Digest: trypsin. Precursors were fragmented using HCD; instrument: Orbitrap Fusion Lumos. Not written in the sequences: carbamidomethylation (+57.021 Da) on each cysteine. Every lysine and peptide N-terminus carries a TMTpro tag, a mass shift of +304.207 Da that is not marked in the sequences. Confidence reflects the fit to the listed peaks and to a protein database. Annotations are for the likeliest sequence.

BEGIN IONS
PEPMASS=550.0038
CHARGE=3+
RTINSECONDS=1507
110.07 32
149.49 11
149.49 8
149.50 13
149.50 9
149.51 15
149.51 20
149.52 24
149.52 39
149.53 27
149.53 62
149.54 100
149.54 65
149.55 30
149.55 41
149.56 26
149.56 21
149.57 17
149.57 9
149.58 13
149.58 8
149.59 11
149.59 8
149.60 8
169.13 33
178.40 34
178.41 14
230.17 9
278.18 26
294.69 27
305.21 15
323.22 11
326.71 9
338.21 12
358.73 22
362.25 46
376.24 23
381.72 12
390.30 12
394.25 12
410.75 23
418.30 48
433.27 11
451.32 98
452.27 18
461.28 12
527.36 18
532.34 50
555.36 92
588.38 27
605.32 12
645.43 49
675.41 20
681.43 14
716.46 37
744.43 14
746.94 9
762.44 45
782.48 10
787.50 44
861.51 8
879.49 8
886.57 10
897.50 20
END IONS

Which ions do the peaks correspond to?
ion	m/z
imm. H	110.07
y2(2+)	294.69
whole tag	305.21
y3(2+)	338.21
y4(2+)	381.72
b2	433.27
y1	451.32
b3	532.34
y2	588.38
b4	645.43
y3	675.41
b5	716.46
y4-H2O	744.43
y4	762.44
b6	787.50
y5	861.51
b7	886.57

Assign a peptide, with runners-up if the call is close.
GAVLAAVSSHK
Estimated probability: 90%
Runners-up: -

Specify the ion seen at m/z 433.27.
The peak at m/z 433.27 belongs to b2, i.e. the first 2 residues (GA), charge 1+.

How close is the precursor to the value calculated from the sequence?
Compared with the calculated m/z (550.0061), the error amounts to -4.2 ppm.

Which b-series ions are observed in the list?
b2, b3, b4, b5, b6 and b7.

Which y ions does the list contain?
y1, y2, y3, y4 and y5.